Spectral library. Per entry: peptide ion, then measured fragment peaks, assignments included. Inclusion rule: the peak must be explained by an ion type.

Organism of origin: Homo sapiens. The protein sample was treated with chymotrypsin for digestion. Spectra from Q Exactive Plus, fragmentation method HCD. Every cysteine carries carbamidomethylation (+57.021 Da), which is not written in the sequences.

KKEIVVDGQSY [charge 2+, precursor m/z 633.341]
101.071(14.6) (Imm-Q)
136.076(44.1) (Imm-Y)
173.056(8.3) (internal DG)
182.081(85.7) (y1)
186.088(17.9) (internal GQ)
215.103(8.1) (internal VD)
251.103(12.0) (y2-H2O)
257.197(15.9) (b2)
269.113(100.0) (y2)
301.114(15.9) (internal DGQ)
388.145(12.1) (internal DGQS)
400.182(8.5) (internal VDGQ)
499.322(16.9) (b4)
542.806(11.2) (b10 2+)
598.392(36.8) (b5)
624.332(11.6) (parent-H2O 2+)
697.463(37.2) (b6)
812.488(28.0) (b7)
869.508(12.6) (b8)
997.569(45.8) (b9)
1084.608(10.2) (b10)
Chance of being right: 0.99

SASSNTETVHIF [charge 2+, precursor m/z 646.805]
110.071(43.8) (Imm-H)
120.081(31.1) (Imm-F)
131.081(99.7) (a2)
147.076(13.7) (internal SS-CO)
157.061(11.0) (internal SS-H2O)
159.076(100.0) (b2)
166.086(33.1) (y1)
173.128(13.5) (internal TV-CO)
175.072(13.2) (internal SS)
201.123(18.1) (internal TV)
228.097(17.1) (b3-H2O)
246.107(23.0) (b3)
251.150(28.7) (internal HI)
279.169(11.0) (y2)
315.129(16.1) (b4-H2O)
338.181(14.3) (internal TVH)
416.228(55.8) (y3)
467.224(13.7) (internal ETVH)
616.345(19.1) (y5)
745.387(19.5) (y6)
846.433(27.9) (y7)
960.479(17.5) (y8)
1047.509(16.2) (y9)
1134.539(19.1) (y10)
Chance of being right: 0.90